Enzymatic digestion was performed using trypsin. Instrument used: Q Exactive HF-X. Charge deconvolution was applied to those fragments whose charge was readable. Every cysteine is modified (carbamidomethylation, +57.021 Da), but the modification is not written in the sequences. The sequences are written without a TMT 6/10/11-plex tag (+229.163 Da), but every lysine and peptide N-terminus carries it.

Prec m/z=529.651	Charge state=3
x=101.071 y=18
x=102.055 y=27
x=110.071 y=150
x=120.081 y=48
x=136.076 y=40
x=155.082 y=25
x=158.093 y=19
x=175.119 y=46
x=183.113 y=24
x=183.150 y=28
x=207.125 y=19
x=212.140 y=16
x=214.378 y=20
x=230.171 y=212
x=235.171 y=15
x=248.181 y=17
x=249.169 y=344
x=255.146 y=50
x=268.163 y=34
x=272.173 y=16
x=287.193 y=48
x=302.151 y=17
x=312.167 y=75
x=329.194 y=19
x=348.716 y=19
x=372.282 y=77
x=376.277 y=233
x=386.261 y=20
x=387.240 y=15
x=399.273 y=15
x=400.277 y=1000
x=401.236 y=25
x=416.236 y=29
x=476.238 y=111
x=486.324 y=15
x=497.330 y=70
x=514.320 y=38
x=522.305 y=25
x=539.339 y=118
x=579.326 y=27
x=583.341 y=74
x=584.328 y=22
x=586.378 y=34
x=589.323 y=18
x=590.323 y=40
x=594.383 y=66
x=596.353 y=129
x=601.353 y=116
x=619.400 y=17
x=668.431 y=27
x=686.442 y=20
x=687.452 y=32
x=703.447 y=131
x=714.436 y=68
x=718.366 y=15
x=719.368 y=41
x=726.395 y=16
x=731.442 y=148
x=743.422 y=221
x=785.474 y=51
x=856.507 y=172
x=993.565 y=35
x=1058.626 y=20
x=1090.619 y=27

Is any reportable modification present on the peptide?
No, nothing to report.

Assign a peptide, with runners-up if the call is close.
GLPPHLFGPLGPR
How sure: 99%

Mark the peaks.
175.119 y1, 272.173 y2, 329.194 y3, 596.353 y6, 743.422 y7, 856.507 y8, 993.565 y9, 1090.619 y10, 287.193 b1, 400.277 b2, 497.330 b3, 594.383 b4, 731.442 b5, 158.093 y1-NH3, 255.146 y2-NH3, 312.167 y3-NH3, 522.305 y5-NH3, 579.326 y6-NH3, 726.395 y7-NH3, 372.282 a2, 703.447 a5, 155.082 int(GP), 302.151 int(FGP), 110.071 imm. H, 120.081 imm. F, 230.171 tag ion

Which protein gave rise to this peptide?
E3 ubiquitin-protein ligase TRIP12 (TRIP12, Q14669), residues 410 to 422.

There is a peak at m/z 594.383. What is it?
Ion b4 is the peak at m/z 594.383: the first 4 residues (GLPP), charge 1+.

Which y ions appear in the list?
y1, y2, y3, y6, y7, y8, y9 and y10.